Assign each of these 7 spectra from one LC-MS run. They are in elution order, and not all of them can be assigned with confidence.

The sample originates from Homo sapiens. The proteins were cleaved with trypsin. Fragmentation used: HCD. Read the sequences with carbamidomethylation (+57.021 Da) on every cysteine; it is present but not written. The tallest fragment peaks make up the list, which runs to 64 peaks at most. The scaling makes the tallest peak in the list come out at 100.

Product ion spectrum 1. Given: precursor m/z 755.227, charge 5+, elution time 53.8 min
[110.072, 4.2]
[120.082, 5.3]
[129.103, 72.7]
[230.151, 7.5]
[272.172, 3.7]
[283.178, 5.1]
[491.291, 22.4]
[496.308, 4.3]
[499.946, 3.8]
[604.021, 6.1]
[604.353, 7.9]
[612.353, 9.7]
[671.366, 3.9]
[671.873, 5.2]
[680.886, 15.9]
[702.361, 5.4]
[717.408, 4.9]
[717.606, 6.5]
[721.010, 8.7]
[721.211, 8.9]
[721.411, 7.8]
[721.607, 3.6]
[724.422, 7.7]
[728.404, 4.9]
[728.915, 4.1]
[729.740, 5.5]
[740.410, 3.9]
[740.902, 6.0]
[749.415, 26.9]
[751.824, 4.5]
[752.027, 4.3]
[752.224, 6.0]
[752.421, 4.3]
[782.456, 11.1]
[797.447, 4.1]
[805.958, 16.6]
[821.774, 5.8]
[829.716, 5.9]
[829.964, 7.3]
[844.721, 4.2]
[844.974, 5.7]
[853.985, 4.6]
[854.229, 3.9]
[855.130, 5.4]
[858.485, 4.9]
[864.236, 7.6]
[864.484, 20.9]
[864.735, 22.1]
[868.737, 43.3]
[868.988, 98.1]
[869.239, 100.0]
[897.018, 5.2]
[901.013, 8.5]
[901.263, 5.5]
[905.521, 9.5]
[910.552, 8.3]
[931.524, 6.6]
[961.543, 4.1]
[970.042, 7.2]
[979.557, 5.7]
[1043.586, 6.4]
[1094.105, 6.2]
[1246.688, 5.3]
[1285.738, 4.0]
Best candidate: ATKPSALSRAVKVFETFEAKIHHLETRPAQRPR
Posterior probability: 90%
Modifications: none | Formula: C168H275N53O46 | Protein: Tyrosine 3-monooxygenase (TH, P07101) | Protein positions: 121-153 | Measured neutral mass: 3771.099 Da
Peak identities: 272.172 y2; 724.422 y6; 491.291 y8^2+; 612.353 y10^2+; 680.886 y11^2+; 749.415 y12^2+; 499.946 y12^3+; 805.958 y13^2+; 905.521 y15^2+; 604.021 y15^3+; 970.042 y16^2+; 1043.586 y17^2+; 1094.105 y18^2+; 729.740 y18^3+; 821.774 y20^3+; 721.411 b20^3+; 671.873 y11-18^2+; 740.410 y12-18^2+; 740.902 y12-17^2+; 797.447 y13-17^2+; 897.018 y15-17^2+; 961.543 y16-17^2+; 283.178 b3-18; 751.824 prec-17^5+; 110.072 immonium H; 120.082 immonium F; 604.353 y15^3+ isotope; 752.027 prec-17^5+ isotope; 752.224 prec-17^5+ 2nd isotope; 752.421 prec-17^5+ 3rd isotope

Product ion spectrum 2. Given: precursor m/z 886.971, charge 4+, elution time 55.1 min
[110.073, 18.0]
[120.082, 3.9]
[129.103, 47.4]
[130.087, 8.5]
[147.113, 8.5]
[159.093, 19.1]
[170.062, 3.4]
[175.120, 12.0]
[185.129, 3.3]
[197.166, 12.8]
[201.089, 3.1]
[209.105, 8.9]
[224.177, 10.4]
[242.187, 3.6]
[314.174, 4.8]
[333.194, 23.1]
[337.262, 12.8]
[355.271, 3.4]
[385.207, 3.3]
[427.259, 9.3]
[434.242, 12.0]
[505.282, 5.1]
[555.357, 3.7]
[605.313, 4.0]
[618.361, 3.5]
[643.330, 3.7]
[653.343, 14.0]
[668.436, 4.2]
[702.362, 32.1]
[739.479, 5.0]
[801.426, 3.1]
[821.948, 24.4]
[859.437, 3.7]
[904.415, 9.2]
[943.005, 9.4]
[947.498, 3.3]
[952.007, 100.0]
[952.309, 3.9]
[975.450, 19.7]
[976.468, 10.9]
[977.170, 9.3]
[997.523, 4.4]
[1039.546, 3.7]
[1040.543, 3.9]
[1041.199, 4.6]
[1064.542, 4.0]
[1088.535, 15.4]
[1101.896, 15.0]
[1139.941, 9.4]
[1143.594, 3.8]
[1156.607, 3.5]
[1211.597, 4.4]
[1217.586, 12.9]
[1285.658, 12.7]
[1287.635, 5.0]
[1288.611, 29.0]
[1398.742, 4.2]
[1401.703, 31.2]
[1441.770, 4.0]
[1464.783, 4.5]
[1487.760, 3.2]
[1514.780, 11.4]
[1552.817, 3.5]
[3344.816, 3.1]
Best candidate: KLIAEIAFQYRHGDPIPRVEYTAEEIATWK
Posterior probability: 90%
Modifications: none | Formula: C164H250N42O46 | Protein: Tyrosine 3-monooxygenase (TH, P07101) | Protein positions: 235-264 | Measured neutral mass: 3543.855 Da
Peak identities: 147.113 y1; 333.194 y2; 434.242 y3; 505.282 y4; 618.361 y5; 947.498 y8; 1211.597 y10; 952.007 y16^2+; 997.523 y25^3+; 1040.543 y26^3+; 1101.896 y28^3+; 242.187 b2; 355.271 b3; 555.357 b5; 668.436 b6; 739.479 b7; 821.948 b14^2+; 129.103 y1-18; 130.087 y1-17; 859.437 y7-17; 943.005 y16-18^2+; 224.177 b2-18; 337.262 b3-18; 185.129 int(IA); 201.089 int(AE); 314.174 int(IAE); 385.207 int(AEIA); 427.259 int(LIAE); 110.073 immonium H; 120.082 immonium F; 159.093 immonium W

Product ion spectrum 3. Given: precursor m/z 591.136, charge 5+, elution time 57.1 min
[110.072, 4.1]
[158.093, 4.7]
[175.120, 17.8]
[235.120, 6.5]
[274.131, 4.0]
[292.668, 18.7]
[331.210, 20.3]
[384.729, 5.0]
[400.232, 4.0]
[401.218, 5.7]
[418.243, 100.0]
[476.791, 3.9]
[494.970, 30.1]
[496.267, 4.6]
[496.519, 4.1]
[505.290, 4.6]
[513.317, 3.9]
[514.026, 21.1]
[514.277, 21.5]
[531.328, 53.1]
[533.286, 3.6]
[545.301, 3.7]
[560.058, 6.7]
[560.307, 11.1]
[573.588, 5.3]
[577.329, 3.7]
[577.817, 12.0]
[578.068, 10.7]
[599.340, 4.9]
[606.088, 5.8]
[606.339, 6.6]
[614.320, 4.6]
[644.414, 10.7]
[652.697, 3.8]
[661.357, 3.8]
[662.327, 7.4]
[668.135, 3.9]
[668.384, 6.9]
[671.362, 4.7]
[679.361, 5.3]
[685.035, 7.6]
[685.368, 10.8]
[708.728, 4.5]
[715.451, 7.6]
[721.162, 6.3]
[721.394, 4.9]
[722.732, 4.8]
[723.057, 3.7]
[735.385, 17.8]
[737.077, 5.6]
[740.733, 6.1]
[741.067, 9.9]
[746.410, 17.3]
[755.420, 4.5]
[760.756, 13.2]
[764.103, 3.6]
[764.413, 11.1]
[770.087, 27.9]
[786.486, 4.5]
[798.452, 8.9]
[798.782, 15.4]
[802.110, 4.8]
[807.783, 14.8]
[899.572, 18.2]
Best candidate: AGGPHLEYFVRLEVRRGDLAALLSGVR
Posterior probability: 90%
Modifications: none | Formula: C132H215N41O36 | Protein: Tyrosine 3-monooxygenase (TH, P07101) | Protein positions: 154-180 | Measured neutral mass: 2950.644 Da
Peak identities: 175.120 y1; 331.210 y3; 418.243 y4; 531.328 y5; 644.414 y6; 715.451 y7; 786.486 y8; 899.572 y9; 494.970 y14^3+; 533.286 b6; 662.327 b7; 614.320 b11^2+; 735.385 b13^2+; 685.035 b18^3+; 722.732 b19^3+; 746.410 b20^3+; 770.087 b21^3+; 807.783 b22^3+; 400.232 y4-18; 401.218 y4-17; 513.317 y5-18; 158.093 a3; 505.290 a6; 235.120 int(PH); 110.072 immonium H; 685.368 b18^3+ isotope

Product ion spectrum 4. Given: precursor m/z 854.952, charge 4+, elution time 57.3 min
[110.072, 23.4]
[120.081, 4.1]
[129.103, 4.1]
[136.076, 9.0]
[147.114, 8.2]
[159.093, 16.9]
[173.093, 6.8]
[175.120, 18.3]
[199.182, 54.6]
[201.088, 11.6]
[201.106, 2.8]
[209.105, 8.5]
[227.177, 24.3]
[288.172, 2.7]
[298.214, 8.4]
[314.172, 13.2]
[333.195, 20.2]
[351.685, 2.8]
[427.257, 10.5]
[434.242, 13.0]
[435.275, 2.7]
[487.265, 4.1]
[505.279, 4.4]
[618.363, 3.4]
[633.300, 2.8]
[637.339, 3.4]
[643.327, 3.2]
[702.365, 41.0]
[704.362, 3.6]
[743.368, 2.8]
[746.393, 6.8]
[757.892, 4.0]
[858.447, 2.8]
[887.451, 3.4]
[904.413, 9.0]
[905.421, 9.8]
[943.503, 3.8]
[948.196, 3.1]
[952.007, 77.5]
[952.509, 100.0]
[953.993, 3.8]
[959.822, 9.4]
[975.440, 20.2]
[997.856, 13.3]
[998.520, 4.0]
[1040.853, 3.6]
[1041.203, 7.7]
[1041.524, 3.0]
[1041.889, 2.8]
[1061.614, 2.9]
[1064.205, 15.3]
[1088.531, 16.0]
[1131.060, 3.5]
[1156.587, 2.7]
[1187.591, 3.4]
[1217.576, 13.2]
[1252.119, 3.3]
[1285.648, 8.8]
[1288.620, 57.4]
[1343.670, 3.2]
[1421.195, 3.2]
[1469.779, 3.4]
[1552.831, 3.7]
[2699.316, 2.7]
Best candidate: LIAEIAFQYRHGDPIPRVEYTAEEIATWK
Posterior probability: 90%
Modifications: none | Formula: C158H238N40O45 | Protein: Tyrosine 3-monooxygenase (TH, P07101) | Protein positions: 236-264 | Measured neutral mass: 3415.779 Da
Peak identities: 147.114 y1; 333.195 y2; 434.242 y3; 505.279 y4; 618.363 y5; 952.007 y16^2+; 959.822 y24^3+; 1064.205 y27^3+; 227.177 b2; 298.214 b3; 427.257 b4; 757.892 b13^2+; 129.103 y1-18; 487.265 y4-18; 858.447 y7-18; 199.182 a2; 173.093 int(TA); 201.088 int(AE); 314.172 int(IAE); 110.072 immonium H; 120.081 immonium F; 136.076 immonium Y; 159.093 immonium W; 952.509 y16^2+ isotope

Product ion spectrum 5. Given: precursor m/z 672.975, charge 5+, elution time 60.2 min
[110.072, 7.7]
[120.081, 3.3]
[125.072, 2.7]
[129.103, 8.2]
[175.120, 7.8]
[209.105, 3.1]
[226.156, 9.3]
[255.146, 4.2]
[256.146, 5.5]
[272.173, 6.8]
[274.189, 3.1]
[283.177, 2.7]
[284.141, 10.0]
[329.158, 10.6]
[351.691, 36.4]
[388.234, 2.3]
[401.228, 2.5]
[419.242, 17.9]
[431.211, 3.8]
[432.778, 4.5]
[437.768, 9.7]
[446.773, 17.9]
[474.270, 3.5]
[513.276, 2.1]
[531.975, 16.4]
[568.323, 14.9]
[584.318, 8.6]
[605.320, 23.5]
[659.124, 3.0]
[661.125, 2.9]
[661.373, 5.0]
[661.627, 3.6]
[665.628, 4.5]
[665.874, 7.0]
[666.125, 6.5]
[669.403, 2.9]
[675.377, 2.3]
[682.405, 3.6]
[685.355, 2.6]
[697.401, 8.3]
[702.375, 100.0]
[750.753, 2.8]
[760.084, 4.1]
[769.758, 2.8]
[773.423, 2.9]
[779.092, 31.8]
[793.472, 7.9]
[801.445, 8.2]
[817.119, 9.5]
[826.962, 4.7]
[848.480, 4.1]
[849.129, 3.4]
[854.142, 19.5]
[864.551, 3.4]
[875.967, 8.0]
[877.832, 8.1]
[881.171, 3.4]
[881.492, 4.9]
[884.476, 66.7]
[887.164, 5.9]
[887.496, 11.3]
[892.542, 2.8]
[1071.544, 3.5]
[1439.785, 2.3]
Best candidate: RGDLAALLSGVRQVSEDVRSPAGPKVPWFPR
Posterior probability: 90%
Modifications: none | Formula: C150H242N46O42 | Protein: Tyrosine 3-monooxygenase (TH, P07101) | Protein positions: 169-199 | Measured neutral mass: 3359.839 Da
Peak identities: 175.120 y1; 272.173 y2; 419.242 y3; 605.320 y4; 702.375 y5; 351.691 y5^2+; 801.445 y6; 401.228 y6^2+; 531.975 y14^3+; 329.158 b3; 513.276 b5; 584.318 b6; 697.401 b7; 826.962 b16^2+; 884.476 b17^2+; 760.084 b22^3+; 779.092 b23^3+; 854.142 b25^3+; 887.164 b26^3+; 255.146 y2-17; 685.355 y5-17; 875.967 b17-17^2+; 669.403 a7; 226.156 int(PK); 256.146 int(PW-28); 283.177 int(GPK); 284.141 int(PW); 431.211 int(PWF); 120.081 immonium F; 887.496 b26^3+ isotope

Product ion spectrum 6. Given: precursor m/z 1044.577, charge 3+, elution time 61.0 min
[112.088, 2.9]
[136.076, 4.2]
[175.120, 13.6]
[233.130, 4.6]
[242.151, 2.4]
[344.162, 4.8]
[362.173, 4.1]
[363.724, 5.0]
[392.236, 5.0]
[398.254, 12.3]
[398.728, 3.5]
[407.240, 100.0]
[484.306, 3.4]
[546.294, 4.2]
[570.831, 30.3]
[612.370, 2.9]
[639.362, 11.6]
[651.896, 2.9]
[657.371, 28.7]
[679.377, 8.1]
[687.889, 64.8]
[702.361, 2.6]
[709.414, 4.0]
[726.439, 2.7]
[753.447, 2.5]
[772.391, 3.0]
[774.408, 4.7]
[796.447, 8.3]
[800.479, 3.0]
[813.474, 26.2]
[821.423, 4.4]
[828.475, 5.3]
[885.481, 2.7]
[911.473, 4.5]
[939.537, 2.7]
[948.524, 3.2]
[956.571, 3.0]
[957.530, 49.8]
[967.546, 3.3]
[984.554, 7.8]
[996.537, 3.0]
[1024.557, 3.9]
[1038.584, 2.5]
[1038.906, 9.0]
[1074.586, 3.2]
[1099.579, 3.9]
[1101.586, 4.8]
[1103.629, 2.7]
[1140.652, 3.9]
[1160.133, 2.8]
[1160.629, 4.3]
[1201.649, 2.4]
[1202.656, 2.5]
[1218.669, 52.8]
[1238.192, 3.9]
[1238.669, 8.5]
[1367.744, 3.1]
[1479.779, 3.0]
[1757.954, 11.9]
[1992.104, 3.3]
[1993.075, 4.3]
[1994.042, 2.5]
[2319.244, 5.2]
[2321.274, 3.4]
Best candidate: IQRPFSVKFDPYTLAIDVLDSPQAVRR
Posterior probability: 90%
Modifications: none | Formula: C143H227N39O40 | Protein: Tyrosine 3-monooxygenase (TH, P07101) | Protein positions: 482-508 | Measured neutral mass: 3130.709 Da
Peak identities: 175.120 y1; 726.439 y6; 363.724 y6^2+; 813.474 y7; 407.240 y7^2+; 1140.652 y10; 570.831 y10^2+; 957.530 y17^2+; 1367.744 y24^2+; 242.151 b2; 398.254 b3; 828.475 b7; 956.571 b8; 1218.669 b10; 996.537 b17^2+; 2319.244 b20; 1160.133 b20^2+; 484.306 y4-17; 709.414 y6-17; 796.447 y7-17; 398.728 y7-17^2+; 911.473 y8-17; 1024.557 y9-17; 948.524 y17-18^2+; 939.537 b8-17; 1201.649 b10-17; 800.479 a7; 1038.906 prec-17^3+; 344.162 int(PYT-18); 362.173 int(PYT); 546.294 int(PYTLA); 112.088 immonium R-17; 136.076 immonium Y; 1160.629 b20^2+ isotope; 1202.656 b10-17 isotope

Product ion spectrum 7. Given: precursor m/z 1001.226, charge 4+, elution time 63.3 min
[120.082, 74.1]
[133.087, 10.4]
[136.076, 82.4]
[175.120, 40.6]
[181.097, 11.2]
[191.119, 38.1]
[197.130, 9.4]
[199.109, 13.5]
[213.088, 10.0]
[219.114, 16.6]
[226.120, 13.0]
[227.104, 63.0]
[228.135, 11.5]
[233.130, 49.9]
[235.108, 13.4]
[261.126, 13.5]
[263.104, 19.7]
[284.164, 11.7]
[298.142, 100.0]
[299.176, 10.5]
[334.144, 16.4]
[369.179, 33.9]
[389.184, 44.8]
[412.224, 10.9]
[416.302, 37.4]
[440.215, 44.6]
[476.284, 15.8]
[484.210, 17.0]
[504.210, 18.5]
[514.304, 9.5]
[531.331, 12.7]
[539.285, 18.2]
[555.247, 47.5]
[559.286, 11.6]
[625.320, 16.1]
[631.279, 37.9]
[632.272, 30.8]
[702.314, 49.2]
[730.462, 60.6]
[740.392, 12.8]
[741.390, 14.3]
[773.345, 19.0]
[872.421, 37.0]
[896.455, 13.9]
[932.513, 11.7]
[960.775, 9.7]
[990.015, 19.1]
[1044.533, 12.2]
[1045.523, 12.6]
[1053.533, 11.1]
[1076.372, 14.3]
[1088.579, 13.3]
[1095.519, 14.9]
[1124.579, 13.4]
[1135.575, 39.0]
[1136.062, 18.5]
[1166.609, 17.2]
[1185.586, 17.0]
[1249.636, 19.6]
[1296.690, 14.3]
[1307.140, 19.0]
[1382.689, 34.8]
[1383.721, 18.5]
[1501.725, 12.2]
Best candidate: AFDPEAAAVQPYQ[+0.9840]DQTYQSVYFVSESFSDAKDKLR
Posterior probability: 60%
Lower-ranked matches: AFDPEAAAVQ[+0.9840]PYQDQTYQSVYFVSESFSDAKDKLR (confidence 25%); AFDPEAAAVQPYQDQTYQSVYFVSESFSDAKDKLR via the M+1 peak (confidence 5%)
Protein: Tyrosine 3-monooxygenase (TH, P07101) | Protein positions: 442-476 | Measured neutral mass: 4000.875 Da
Peak identities for the leading candidate: 175.120 y1; 416.302 y3; 531.331 y4; 730.462 y6; 932.513 y8; 1166.609 y10; 1382.689 y12; 741.390 y13^2+; 896.455 y15^2+; 1053.533 y18^2+; 1185.586 y20^2+; 1249.636 y21^2+; 1307.140 y22^2+; 1501.725 y25^2+; 219.114 b2; 334.144 b3; 631.279 b6; 702.314 b7; 773.345 b8; 872.421 b9; 514.304 y4-17; 1044.533 y18-18^2+; 191.119 a2; 199.109 int(PE-28); 213.088 int(DP); 226.120 int(QP); 227.104 int(PE); 228.135 int(VQ); 233.130 int(PY-28); 235.108 int(SF); 261.126 int(PY); 263.104 int(FD); 298.142 int(PEA); 299.176 int(AVQ); 369.179 int(PEAA); 389.184 int(QPY); 440.215 int(PEAAA); 539.285 int(PEAAAV); 120.082 immonium F; 136.076 immonium Y